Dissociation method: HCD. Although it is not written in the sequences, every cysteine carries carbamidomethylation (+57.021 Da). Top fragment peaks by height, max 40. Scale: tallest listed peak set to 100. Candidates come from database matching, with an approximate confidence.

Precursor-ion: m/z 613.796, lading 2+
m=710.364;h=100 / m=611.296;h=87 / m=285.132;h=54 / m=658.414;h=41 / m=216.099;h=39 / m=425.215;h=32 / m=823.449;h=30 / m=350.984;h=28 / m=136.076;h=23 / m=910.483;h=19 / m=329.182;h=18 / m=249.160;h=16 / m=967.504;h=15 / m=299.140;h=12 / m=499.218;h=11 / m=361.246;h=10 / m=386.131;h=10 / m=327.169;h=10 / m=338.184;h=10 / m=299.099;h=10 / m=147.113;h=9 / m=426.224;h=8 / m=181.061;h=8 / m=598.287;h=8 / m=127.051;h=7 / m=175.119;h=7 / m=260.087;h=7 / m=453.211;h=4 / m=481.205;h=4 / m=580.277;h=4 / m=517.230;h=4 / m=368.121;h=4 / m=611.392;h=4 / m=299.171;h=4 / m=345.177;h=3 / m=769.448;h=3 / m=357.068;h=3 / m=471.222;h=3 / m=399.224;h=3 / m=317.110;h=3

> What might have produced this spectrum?
GDSGSIVWSYR [99%]

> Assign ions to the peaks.
| m/z | ion |
|---|---|
| 175.12 | y1 |
| 338.18 | y2 |
| 425.22 | y3 |
| 611.30 | y4 |
| 710.36 | y5 |
| 823.45 | y6 |
| 910.48 | y7 |
| 967.50 | y8 |
| 260.09 | b3 |
| 317.11 | b4 |
| 517.23 | b6 |
| 299.10 | b4-H2O |
| 386.13 | b5-H2O |
| 499.22 | b6-H2O |
| 598.29 | b7-H2O |
| 345.18 | internal SGSI |
| 136.08 | immonium Y |

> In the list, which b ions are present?
b3, b4 and b6.

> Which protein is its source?
Protein FAM234B (FAM234B, A2RU67), residues 462 to 472.